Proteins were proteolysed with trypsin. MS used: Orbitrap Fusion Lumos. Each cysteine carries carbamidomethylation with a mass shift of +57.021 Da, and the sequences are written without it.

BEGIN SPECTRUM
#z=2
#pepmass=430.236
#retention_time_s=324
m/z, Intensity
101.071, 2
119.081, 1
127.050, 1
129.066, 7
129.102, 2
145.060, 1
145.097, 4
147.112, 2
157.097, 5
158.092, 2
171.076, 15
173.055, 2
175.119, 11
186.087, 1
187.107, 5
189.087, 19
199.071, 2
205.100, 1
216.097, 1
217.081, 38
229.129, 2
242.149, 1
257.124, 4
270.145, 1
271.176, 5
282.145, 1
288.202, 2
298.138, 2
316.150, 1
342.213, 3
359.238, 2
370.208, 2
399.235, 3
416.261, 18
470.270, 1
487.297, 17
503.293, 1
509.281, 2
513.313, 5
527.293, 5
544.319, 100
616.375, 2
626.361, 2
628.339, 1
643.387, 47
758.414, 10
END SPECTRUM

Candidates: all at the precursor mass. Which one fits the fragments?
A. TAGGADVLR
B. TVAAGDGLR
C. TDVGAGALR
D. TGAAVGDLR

C fits best.

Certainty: 99%
What each peak is: 544.319 = y6, 643.387 = y7, 217.081 = b2, 189.087 = a2, 416.261 = y4, 487.297 = y5, 175.119 = y1, 758.414 = y8, 129.066 = int GA, 271.176 = y2-17, 527.293 = y6-17, 157.097 = int VG, 257.124 = int GAGA, 342.213 = y3-17, 399.235 = y4-17, 129.102 = int VG-28, 158.092 = y1-17, 101.071 = int GA-28, 199.071 = b2-18, 359.238 = y3, 298.138 = b3-18, 288.202 = y2, 626.361 = y7-17, 316.150 = b3, 186.087 = int GAG, 242.149 = int GAL, 470.270 = y5-17